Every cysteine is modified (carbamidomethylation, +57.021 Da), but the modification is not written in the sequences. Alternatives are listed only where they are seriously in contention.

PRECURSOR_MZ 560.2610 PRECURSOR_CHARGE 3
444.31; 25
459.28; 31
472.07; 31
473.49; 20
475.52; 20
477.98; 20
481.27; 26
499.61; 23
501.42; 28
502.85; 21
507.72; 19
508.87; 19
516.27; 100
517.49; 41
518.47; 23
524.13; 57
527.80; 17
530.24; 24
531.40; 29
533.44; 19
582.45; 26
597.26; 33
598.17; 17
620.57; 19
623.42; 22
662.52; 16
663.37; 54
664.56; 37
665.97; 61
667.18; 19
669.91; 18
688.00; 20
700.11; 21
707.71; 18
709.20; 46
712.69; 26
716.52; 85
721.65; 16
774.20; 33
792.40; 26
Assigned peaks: 459.28 = y4, 516.27 = y5, 663.37 = y6, 792.40 = y7, 533.44 = y9^2, 665.97 = y11^2, 716.52 = y12^2, 582.45 = b9^2, 444.31 = b7^2 or y11^3
Interpretation: SCTHKLCEFGGLNR (confidence 90%)
Modifications: only the fixed ones | Chemical formula: C69H111N23O22S2 | Explained intensity: 36% | Backbone bonds with an ion: 7 of 13

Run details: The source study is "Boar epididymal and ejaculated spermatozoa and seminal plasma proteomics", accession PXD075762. The sample originates from Sus scrofa domesticus. Digestion was done with trypsin. Fragment spectra were generated by CID and measured on LTQ Orbitrap Velos. Fragment masses are of low resolution, good to about 0.5 m/z.